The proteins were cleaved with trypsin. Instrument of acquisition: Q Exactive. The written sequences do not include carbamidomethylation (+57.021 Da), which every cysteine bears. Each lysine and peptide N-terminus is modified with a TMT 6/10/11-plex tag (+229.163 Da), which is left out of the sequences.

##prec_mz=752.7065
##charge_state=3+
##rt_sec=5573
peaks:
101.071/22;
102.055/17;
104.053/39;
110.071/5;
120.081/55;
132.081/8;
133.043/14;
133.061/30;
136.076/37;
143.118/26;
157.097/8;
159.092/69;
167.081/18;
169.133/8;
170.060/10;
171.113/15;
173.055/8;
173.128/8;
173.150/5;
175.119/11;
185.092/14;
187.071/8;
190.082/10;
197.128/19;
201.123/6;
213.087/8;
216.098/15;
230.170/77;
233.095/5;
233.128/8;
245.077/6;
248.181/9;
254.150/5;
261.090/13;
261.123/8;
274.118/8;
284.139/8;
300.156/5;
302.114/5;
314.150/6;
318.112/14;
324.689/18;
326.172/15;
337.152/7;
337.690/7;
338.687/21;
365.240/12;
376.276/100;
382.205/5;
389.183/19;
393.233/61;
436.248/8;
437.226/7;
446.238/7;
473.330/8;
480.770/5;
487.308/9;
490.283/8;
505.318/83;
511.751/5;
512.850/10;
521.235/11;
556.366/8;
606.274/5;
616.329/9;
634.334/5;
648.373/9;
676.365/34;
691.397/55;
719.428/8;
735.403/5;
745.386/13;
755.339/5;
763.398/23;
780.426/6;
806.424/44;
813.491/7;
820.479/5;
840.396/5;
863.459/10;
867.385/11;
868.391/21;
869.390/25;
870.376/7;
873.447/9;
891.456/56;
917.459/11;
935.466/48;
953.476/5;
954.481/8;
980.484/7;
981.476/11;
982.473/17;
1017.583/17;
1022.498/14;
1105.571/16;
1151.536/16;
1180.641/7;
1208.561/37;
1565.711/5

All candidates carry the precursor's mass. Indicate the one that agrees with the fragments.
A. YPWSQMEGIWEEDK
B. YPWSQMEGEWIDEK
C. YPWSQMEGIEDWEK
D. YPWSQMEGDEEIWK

C

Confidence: very strong, 99%
Annotated peaks: 376.276: y1+; 505.318: y2+; 230.170: tag ion; 159.092: W immonium; 393.233: b1+; 891.456: b5+; 691.397: y3+; 935.466: y5+; 806.424: y4+; 104.053: M immonium; 136.076: Y immonium; 1208.561: b8+; 676.365: b3+; 143.118: internal GI-CO; 763.398: b4+; 101.071: Q immonium; 102.055: E immonium; 1105.571: y7+; 1151.536: b7+; 216.098: internal SQ; 171.113: internal GI; 318.112: internal MEG; 1022.498: b6+; 745.386: b4-H2O+; 261.090: internal ME; 365.240: a1+; 917.459: y5-H2O+; 863.459: a5+; 487.308: y2-H2O+; 648.373: a3+; 873.447: b5-H2O+; 187.071: internal EG; 284.139: internal PW; 274.118: internal WS; 490.283: b2+; 337.690: y3-NH3++; 245.077: internal ED; 302.114: internal DW; 1565.711: b11+; 300.156: internal EGI; 233.095: internal ME-CO; 735.403: a4+